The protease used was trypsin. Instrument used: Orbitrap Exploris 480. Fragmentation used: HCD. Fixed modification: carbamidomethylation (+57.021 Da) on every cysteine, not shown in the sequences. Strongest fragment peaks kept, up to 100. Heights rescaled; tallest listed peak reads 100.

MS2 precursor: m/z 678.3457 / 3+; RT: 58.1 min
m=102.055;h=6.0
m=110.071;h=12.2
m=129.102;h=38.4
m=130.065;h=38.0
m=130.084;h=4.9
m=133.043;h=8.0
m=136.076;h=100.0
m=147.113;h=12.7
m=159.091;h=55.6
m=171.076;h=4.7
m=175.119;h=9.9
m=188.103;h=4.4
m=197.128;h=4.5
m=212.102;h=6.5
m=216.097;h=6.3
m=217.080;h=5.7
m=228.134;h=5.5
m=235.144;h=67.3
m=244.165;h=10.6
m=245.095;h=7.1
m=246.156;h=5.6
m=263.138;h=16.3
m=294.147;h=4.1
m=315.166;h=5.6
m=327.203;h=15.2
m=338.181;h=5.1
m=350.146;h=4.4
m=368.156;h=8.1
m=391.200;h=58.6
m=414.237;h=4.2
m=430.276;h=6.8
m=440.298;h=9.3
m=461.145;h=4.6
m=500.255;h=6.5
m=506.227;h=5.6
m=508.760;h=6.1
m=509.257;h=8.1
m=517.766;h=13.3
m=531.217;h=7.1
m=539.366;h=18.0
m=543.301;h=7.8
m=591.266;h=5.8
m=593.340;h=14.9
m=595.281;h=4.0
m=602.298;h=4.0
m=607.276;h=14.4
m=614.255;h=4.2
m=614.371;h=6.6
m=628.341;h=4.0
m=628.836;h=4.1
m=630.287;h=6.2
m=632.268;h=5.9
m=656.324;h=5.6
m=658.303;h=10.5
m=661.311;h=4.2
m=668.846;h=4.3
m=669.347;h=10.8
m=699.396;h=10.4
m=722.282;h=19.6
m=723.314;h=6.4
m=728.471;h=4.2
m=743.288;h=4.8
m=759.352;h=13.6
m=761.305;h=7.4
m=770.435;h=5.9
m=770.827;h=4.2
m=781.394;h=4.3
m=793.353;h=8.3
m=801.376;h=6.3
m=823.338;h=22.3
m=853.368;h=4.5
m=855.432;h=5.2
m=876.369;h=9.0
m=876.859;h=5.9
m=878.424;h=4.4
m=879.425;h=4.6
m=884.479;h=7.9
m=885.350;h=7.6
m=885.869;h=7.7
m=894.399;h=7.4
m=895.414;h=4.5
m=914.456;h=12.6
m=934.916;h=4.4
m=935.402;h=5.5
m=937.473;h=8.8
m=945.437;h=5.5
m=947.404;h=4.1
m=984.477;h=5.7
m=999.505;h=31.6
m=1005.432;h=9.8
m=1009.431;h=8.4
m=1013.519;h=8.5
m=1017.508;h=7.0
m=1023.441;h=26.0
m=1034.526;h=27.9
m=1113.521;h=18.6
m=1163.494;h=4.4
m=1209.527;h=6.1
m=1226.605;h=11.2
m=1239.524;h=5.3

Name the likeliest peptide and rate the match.
RIAVVCANDPNTEYAIAR
Match confidence: secure, 99%

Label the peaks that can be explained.
immonium Y 136.076; b9 999.505; y9 1034.526; b5 539.366; y5 593.340; y9++ 517.766; b6 699.396; y1 175.119; b4 440.298; y8 937.473; y9-NH3++ 509.257; immonium C(cam) 133.043; b8 884.479; y9-NH3 1017.508; y4 430.276; b9++ 500.255; y9-H2O++ 508.760; immonium E 102.055; b7 770.435; y2 246.156; b12++ 656.324; internal CAND 461.145
Looks chimeric with: YVETHYTEWTDTDPM(+15.99)K/3 at m/z 677.96, with y1 147.113; b2 263.138; y2 294.147; y3 391.200; y4 506.227; y5 607.276; b5 630.287; b6 793.353; b7 894.399; y8 1009.431; b8 1023.441; b9 1209.527; y10 1239.524